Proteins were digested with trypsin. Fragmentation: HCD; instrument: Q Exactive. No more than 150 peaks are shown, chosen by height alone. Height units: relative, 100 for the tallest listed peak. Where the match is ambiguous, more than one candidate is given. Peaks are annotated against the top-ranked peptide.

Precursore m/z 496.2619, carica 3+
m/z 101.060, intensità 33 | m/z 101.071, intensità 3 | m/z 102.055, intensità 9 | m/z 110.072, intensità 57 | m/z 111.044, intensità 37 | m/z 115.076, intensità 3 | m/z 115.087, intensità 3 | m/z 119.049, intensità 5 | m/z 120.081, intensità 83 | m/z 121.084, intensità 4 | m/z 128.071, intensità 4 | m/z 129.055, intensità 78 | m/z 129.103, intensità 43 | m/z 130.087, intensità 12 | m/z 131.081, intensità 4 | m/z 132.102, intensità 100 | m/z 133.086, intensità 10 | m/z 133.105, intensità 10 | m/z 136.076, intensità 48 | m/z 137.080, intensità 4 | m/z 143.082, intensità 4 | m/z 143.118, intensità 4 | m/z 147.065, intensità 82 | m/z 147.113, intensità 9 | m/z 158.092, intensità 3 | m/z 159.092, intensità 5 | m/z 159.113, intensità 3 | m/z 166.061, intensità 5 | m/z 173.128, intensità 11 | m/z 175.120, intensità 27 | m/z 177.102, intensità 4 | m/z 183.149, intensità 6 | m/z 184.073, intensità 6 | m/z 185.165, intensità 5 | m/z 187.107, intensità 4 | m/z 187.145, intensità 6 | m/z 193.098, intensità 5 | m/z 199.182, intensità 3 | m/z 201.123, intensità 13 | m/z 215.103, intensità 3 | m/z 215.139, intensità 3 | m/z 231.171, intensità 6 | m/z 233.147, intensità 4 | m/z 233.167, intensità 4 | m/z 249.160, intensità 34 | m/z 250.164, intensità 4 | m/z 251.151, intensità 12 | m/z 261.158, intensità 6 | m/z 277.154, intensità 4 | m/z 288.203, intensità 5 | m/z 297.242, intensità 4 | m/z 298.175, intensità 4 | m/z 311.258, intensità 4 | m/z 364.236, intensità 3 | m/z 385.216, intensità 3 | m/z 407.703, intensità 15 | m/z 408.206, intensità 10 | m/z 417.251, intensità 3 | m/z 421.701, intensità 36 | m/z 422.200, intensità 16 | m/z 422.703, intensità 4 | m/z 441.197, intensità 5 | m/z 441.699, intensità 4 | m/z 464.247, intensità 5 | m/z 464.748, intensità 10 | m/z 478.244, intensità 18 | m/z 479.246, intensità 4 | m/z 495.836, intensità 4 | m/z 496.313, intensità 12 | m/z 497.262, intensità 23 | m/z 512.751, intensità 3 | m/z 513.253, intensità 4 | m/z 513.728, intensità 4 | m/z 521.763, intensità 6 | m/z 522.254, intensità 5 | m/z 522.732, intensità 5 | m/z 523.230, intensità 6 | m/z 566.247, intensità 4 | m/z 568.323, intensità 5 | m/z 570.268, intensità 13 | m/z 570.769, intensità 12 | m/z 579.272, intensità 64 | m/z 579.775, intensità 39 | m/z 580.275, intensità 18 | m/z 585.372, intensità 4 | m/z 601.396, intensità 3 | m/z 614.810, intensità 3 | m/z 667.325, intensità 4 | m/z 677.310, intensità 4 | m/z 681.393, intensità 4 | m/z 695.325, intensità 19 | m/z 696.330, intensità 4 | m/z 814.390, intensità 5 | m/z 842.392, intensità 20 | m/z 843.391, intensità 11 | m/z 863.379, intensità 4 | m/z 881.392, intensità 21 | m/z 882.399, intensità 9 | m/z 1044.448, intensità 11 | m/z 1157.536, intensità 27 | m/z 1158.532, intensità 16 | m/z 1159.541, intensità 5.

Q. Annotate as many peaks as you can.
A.
y1 132.102
imm(F) 120.081
b10++ 579.272
imm(H) 110.072
imm(Y) 136.076
b10++ 13C 579.775
b7++ 421.701
a2 249.160
b10 1157.536
b7 842.392
b6 695.325
b10++ 13C2 580.275
b8++ 478.244
b10 13C 1158.532
b7++ 13C 422.200
b10-H2O++ 570.268
internal-IS 201.123
b10-H2O++ 13C 570.769
internal-IS-CO 173.128
b7 13C 843.391
y1 13C 133.105
y2 231.171
internal-FI 261.158
b9++ 521.763
b10 13C2 1159.541
internal-DV-CO 187.107
internal-FI-CO 233.167
b2 277.154
b6 13C 696.330
a2 13C 250.164
b6-H2O 677.310
imm(Y) 13C 137.080
b7++ 13C2 422.703
imm(F) 13C 121.084
b9-H2O++ 512.751
internal-DV 215.103

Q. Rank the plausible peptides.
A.
- LYGHSHFISDVVL: confident, 99%

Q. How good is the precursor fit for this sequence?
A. The calculated m/z is 496.2611, so the error is +1.5 ppm.

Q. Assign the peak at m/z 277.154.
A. Peak at m/z 277.154, assigned b2: the first 2 residues (LY), charge 1+.

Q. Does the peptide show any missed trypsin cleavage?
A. Missed cleavages: none.

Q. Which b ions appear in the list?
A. b2, b6, b7, b8, b9 and b10.